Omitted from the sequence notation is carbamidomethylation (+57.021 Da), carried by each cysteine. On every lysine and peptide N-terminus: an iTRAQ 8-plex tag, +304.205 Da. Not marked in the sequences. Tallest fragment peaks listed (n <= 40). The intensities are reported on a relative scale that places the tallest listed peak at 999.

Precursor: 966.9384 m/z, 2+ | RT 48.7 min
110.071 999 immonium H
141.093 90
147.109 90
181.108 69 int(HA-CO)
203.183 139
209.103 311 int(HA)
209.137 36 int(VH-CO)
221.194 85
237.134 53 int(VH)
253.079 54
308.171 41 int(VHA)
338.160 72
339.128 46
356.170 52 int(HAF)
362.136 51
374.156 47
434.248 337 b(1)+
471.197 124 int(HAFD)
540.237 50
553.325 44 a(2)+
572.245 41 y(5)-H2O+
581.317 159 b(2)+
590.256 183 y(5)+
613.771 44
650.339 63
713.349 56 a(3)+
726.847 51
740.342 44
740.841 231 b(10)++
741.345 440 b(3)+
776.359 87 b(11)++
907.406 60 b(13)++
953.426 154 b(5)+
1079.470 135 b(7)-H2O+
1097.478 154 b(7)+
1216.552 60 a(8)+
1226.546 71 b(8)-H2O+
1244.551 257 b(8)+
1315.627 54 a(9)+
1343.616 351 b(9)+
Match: EFCPDGSFVHAFDT 0.99
Theoretical neutral mass: 1931.8667 Da; Intensity explained: 83%; Bond coverage: 10 of 13; Protein's organism: Penaeus vannamei

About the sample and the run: Sample origin: Penaeus vannamei. Sample conditions: material: hepatopancreas; treatment: white spot syndrome virus infection; time: 12 h post infection. Peptides were generated by digestion with trypsin. Analysis was carried out on Q Exactive HF.